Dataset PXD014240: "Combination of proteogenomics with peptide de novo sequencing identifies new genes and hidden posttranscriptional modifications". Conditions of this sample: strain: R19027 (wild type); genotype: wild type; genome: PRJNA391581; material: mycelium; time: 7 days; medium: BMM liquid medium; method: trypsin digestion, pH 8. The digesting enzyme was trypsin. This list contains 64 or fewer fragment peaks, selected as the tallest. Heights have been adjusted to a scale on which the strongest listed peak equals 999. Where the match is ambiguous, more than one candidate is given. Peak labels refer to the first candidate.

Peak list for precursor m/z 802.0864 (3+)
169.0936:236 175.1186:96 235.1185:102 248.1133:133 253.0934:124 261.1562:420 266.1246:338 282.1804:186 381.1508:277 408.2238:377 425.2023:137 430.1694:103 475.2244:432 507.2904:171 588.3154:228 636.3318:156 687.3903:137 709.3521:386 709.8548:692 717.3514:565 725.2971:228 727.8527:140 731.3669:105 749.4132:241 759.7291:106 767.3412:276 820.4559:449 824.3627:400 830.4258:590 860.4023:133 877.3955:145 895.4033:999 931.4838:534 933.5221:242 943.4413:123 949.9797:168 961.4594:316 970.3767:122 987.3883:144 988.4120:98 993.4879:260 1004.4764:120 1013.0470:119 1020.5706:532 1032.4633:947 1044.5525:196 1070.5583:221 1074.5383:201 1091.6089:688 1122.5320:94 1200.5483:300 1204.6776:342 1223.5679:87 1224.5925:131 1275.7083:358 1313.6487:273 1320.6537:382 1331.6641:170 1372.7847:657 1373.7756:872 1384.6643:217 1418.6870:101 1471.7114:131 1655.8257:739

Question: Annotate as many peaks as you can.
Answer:
* 261.1562 = y2 +NK
* 408.2238 = y3 +F
* 507.2904 = y4 +V
* 636.3318 = y5 +E
* 749.4132 = y6 +L
* 820.4559 = y7 +A
* 933.5221 = y8 +I
* 1020.5706 = y9 +S
* 1091.6089 = y10 +A
* 1204.6776 = y11 +L
* 1275.7083 = y12 +A
* 1372.7847 = y13 +P
* 266.1246 = b3 +AGH
* 381.1508 = b4 +D
* 725.2971 = b7 +GTW
* 824.3627 = b8 +V
* 895.4033 = b9 +A
* 1032.4633 = b10 +H
* 1200.5483 = b12 +PA
* 1313.6487 = b13 +L
* 1384.6643 = b14 +A
* 1471.7114 = b15 +S
* 1655.8257 = b17 +IA
* 248.1133 = b3-H2O
* 877.3955 = b9-H2O
* 235.1185 = int. HP
* 253.0934 = int. HD
* 282.1804 = int. PAL

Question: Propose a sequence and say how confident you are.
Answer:
1. AGHDGTWVAHPALASIALEVFNK | 99%

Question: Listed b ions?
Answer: b3, b4, b7, b8, b9, b10, b12, b13, b14, b15 and b17.

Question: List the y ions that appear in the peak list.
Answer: y2, y3, y4, y5, y6, y7, y8, y9, y10, y11, y12 and y13.

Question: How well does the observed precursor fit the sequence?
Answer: Error +1.6 ppm vs. calculated m/z 802.0851.